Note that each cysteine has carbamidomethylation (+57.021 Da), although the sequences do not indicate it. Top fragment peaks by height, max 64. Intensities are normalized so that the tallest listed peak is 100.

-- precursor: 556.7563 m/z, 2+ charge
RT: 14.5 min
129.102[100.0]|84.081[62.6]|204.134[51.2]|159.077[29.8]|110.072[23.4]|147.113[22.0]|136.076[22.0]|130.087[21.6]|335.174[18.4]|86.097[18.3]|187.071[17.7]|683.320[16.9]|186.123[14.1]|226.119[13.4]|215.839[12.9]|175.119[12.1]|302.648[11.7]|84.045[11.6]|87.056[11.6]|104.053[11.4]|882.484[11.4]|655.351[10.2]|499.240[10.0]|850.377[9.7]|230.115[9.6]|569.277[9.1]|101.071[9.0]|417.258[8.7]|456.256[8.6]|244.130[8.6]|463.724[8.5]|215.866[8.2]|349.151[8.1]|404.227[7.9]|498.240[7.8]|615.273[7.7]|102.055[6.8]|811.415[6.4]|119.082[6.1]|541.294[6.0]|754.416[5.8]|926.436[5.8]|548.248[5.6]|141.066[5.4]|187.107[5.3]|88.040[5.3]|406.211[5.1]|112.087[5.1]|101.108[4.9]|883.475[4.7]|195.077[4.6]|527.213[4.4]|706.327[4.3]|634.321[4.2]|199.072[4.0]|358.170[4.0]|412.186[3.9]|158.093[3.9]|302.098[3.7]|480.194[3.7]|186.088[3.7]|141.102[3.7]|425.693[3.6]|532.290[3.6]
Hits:
1. DADKNAYMGK [0.99]
Modifications: none | Cleavages seen: 9 of 9 | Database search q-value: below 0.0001 | Measured neutral mass: 1111.498 Da | Residues the ladder does not order: none
Assigned peaks: 84.081 immonium K-NH3, 87.056 immonium N, 88.040 a1, 101.108 immonium K, 104.053 immonium M, 129.102 y1-H2O, 130.087 y1-NH3, 136.076 immonium Y, 147.113 y1, 159.077 a2, 186.123 y2-H2O, 187.071 b2, 187.107 y2-NH3, 204.134 y2, 302.098 b3, 335.174 y3, 349.151 int NAY, 358.170 int DKN, 406.211 y7 2+, 412.186 b4-H2O, 463.724 y8 2+, 480.194 int NAYM, 498.240 y4, 499.240 y9 2+, 527.213 b5-NH3, 548.248 p-NH3 2+, 569.277 y5, 615.273 b6, 683.320 y6, 811.415 y7, 926.436 y8

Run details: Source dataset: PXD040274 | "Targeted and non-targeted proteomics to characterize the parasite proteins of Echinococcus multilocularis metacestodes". Species of origin: Echinococcus multilocularis. Sample details: material: metacestode vesicle tissue; method: nanoLC C18, Q Exactive, data-dependent label-free. Proteins were cut into peptides with trypsin. MS/MS fragmentation: HCD.